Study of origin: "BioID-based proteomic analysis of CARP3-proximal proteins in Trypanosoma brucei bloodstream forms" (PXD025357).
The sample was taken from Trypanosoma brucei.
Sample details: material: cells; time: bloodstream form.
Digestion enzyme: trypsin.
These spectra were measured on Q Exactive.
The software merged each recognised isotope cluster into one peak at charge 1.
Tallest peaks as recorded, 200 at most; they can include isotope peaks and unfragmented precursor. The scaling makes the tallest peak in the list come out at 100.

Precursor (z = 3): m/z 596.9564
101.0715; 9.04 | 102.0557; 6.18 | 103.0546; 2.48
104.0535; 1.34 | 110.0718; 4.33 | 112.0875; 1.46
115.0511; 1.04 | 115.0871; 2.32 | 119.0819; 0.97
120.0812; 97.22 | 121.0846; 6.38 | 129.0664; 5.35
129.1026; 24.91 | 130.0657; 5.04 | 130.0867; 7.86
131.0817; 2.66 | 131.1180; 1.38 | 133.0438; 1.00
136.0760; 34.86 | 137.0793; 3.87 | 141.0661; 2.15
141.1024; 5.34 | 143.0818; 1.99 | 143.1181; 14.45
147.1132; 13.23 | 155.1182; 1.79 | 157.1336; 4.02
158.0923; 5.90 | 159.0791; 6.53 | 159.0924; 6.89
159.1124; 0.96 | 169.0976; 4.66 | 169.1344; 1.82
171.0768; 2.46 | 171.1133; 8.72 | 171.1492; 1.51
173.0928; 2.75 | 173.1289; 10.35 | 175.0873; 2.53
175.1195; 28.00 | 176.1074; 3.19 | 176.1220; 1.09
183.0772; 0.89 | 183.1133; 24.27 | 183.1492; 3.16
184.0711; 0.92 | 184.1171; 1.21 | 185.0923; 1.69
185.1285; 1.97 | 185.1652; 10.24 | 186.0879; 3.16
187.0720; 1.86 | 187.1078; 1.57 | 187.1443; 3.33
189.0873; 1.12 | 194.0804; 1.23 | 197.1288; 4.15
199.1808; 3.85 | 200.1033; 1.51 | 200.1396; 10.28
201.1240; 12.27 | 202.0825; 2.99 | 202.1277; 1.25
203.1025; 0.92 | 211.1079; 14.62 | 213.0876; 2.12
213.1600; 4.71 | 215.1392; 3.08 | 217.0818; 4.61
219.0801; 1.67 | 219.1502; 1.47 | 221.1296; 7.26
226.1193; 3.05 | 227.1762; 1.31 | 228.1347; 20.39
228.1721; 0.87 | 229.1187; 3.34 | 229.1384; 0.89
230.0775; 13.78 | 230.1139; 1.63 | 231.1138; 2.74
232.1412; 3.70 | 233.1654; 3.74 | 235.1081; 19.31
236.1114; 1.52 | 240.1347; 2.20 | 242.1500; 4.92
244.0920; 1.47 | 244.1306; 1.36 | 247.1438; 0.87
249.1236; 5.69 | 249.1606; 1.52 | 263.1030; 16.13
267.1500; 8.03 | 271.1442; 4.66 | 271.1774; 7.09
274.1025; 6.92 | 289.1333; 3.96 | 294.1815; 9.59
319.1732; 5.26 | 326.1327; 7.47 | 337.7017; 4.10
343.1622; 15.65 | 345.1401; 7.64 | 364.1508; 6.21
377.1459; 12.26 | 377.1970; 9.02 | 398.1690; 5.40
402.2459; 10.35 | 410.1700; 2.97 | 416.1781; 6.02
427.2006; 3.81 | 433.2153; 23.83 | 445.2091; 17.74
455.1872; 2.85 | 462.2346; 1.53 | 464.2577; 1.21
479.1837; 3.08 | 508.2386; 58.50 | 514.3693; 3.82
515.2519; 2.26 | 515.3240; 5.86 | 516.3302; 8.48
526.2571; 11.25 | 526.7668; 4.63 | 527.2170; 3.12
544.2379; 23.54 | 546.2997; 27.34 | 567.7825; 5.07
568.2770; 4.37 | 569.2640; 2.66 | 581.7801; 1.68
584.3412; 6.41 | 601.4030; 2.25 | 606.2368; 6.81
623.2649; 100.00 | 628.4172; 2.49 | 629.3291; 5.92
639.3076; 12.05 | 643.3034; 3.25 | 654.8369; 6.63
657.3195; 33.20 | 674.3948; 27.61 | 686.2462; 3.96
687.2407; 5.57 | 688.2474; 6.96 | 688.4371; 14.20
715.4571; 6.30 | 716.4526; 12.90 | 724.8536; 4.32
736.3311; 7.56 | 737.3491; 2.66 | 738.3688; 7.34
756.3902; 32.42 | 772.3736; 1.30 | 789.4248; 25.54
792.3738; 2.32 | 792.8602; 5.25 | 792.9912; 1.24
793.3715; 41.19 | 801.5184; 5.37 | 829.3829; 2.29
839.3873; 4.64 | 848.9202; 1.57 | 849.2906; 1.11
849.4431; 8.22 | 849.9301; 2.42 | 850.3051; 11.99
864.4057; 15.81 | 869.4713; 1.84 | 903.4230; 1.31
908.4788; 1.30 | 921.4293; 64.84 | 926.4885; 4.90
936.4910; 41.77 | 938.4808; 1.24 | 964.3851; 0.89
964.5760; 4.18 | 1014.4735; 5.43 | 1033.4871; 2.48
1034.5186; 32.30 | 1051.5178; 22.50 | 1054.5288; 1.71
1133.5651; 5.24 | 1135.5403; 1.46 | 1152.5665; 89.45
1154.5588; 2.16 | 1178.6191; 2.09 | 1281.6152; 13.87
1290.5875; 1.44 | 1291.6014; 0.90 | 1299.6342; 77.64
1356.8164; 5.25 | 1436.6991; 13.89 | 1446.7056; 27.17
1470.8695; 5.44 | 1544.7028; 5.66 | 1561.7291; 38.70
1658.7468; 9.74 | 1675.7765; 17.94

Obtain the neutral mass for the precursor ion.
The m/z less the proton mass (1.00728), all multiplied by 3, is 1787.847 Da.

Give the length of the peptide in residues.
Its length is 15 residues.

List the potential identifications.
LNDFFTDFDKLNSGR
Posterior probability: 99%
Lower-ranked matches: nothing close

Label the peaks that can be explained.
m/z 112.0875: imm. R-NH3
m/z 120.0812: imm. F
m/z 121.0846: imm. F isotope
m/z 158.0923: y1-NH3
m/z 175.1195: y1
m/z 176.1220: y1 isotope
m/z 184.0711: int. NS-H2O
m/z 189.0873: int. TD-CO
m/z 200.1396: a2
m/z 202.0825: int. NS
m/z 211.1079: b2-NH3
m/z 217.0818: int. TD
m/z 221.1296: int. FT-CO
m/z 228.1347: b2
m/z 229.1384: b2 isotope
m/z 230.0775: int. ND
m/z 231.1138: int. FT-H2O
m/z 232.1412: y2
m/z 235.1081: int. DF-CO
m/z 236.1114: int. DF-CO isotope
m/z 244.1306: int. DK
m/z 249.1236: int. FT
m/z 263.1030: int. DF
m/z 319.1732: y3
m/z 326.1327: b3-NH3
m/z 337.7017: y6^2+
m/z 343.1622: b3
m/z 364.1508: int. FTD
m/z 377.1459: int. NDF
m/z 410.1700: int. DFF
m/z 433.2153: y4
m/z 546.2997: y5
m/z 567.7825: y10-H2O^2+
m/z 568.2770: y10-NH3^2+
m/z 674.3948: y6
m/z 789.4248: y7
m/z 829.3829: y14-H2O^2+
m/z 936.4910: y8
m/z 1051.5178: y9
m/z 1135.5403: y10-NH3
m/z 1152.5665: y10
m/z 1281.6152: y11-H2O
m/z 1299.6342: y11
m/z 1446.7056: y12
m/z 1544.7028: y13-NH3
m/z 1561.7291: y13
m/z 1658.7468: y14-NH3
m/z 1675.7765: y14